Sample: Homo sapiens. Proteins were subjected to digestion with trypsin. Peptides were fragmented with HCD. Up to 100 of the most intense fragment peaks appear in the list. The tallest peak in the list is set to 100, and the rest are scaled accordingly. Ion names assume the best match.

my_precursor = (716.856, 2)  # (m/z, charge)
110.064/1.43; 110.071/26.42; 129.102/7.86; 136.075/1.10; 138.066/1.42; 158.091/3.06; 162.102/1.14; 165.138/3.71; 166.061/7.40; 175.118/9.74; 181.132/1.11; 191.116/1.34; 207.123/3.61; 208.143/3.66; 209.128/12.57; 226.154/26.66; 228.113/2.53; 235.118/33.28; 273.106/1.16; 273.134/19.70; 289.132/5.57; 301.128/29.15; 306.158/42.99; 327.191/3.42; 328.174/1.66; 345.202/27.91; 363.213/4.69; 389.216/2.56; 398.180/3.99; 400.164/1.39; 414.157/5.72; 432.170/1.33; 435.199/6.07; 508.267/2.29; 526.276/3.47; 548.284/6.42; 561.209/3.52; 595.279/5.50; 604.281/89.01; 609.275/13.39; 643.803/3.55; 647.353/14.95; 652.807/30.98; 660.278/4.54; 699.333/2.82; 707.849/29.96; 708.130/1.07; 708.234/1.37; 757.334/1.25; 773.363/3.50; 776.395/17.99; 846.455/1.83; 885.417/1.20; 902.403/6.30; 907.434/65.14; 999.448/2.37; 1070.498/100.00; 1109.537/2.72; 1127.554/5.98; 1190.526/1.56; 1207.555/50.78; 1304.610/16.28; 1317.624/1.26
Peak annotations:
| m/z | ion |
|---|---|
| 175.12 | y1 |
| 306.16 | y2 |
| 435.20 | y3 |
| 548.28 | y4 |
| 647.35 | y5 |
| 776.40 | y6 |
| 907.43 | y7 |
| 1070.50 | y8 |
| 1207.56 | y9 |
| 604.28 | y9++ |
| 1304.61 | y10 |
| 652.81 | y10++ |
| 226.15 | b2 |
| 363.21 | b3 |
| 526.28 | b4 |
| 1127.55 | b9 |
| 158.09 | y1-NH3 |
| 289.13 | y2-NH3 |
| 1190.53 | y9-NH3 |
| 595.28 | y9-H2O++ |
| 643.80 | y10-H2O++ |
| 208.14 | b2-H2O |
| 209.13 | b2-NH3 |
| 345.20 | b3-H2O |
| 508.27 | b4-H2O |
| 1109.54 | b9-H2O |
| 707.85 | p-H2O++ |
| 207.12 | internal PH-CO |
| 235.12 | internal PH |
| 273.13 | internal HY-CO |
| 301.13 | internal HY |
| 398.18 | internal PHY |
| 432.17 | internal HYM |
| 561.21 | internal HYME |
| 757.33 | internal PHYMEV |
| 110.07 | imm H |
| 136.08 | imm Y |
Top hit: KPHYMEVLEMR 99%
Mods: none; Molecular formula: C63H101N17O17S2; Matched intensity: 90%; Bonds covered: 10 of 10; Protein match: DNA-directed RNA polymerase II subunit GRINL1A (POLR2M, P0CAP2); Neutral mass: 1431.697 Da; Residues the ladder does not order: none